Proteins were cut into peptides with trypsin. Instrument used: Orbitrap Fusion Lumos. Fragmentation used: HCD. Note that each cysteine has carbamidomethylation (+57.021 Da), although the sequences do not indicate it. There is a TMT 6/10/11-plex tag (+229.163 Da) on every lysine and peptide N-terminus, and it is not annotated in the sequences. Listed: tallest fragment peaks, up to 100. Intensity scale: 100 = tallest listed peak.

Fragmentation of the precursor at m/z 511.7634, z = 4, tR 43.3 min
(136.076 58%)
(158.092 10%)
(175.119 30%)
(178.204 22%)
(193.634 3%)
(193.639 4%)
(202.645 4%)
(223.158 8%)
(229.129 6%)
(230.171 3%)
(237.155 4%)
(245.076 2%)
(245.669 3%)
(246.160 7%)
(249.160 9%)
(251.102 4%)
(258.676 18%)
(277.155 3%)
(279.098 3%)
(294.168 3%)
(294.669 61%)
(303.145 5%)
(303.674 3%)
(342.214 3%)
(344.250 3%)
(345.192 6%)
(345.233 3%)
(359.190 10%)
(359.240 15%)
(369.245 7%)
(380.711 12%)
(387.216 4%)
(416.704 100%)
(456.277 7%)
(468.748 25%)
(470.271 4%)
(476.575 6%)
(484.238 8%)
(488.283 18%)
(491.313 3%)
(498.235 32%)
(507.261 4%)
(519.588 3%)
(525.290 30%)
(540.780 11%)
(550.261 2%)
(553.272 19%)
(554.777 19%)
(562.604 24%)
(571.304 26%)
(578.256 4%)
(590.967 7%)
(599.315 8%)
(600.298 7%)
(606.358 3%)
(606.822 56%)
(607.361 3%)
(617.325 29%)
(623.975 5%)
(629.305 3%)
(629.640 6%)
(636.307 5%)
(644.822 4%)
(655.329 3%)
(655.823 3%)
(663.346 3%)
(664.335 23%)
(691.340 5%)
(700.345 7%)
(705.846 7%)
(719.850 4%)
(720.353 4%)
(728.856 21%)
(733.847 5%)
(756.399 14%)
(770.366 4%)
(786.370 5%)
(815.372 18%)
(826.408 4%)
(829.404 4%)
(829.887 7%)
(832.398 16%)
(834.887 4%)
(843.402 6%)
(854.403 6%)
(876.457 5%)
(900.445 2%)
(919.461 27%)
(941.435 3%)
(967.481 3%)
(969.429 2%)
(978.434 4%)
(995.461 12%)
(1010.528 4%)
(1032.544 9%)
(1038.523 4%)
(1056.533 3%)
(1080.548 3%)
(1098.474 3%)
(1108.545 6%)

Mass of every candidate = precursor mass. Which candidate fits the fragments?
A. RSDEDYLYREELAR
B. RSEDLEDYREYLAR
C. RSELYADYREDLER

A
Matched b and y ion counts: 29 for A, 13 for B and 6 for C.

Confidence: firm
Assignments:
mz,ion
175.12,y1
359.24,y3
488.28,y4
617.33,y5
387.22,y6(2+)
468.75,y7(2+)
525.29,y8(2+)
606.82,y9(2+)
664.34,y10(2+)
728.86,y11(2+)
786.37,y12(2+)
829.89,y13(2+)
193.64,b1(2+)
237.16,b2(2+)
294.67,b3(2+)
359.19,b4(2+)
832.40,b5
416.70,b5(2+)
995.46,b6
498.24,b6(2+)
1108.55,b7
554.78,b7(2+)
636.31,b8(2+)
476.58,b9(3+)
519.59,b10(3+)
843.40,b11(2+)
562.60,b11(3+)
600.30,b12(3+)
623.98,b13(3+)
158.09,y1-NH3
229.13,y2-NH3
342.21,y3-NH3
470.27,y4-H2O
599.32,y5-H2O
756.40,y6-NH3
919.46,y7-NH3
1032.54,y8-NH3
655.33,y10-H2O(2+)
655.82,y10-NH3(2+)
719.85,y11-H2O(2+)
456.28,b2-NH3
571.30,b3-NH3
700.35,b4-NH3
815.37,b5-NH3
978.43,b6-NH3
705.85,b9-NH3(2+)
770.37,b10-NH3(2+)
834.89,b11-NH3(2+)
1080.55,a7
507.26,prec-H2O(4+)
245.08,internal DE
249.16,internal YL-CO
251.10,internal DY-CO
277.16,internal YL
279.10,internal DY
578.26,internal YREE
136.08,imm Y
230.17,tag ion
720.35,y11-H2O(2+)+i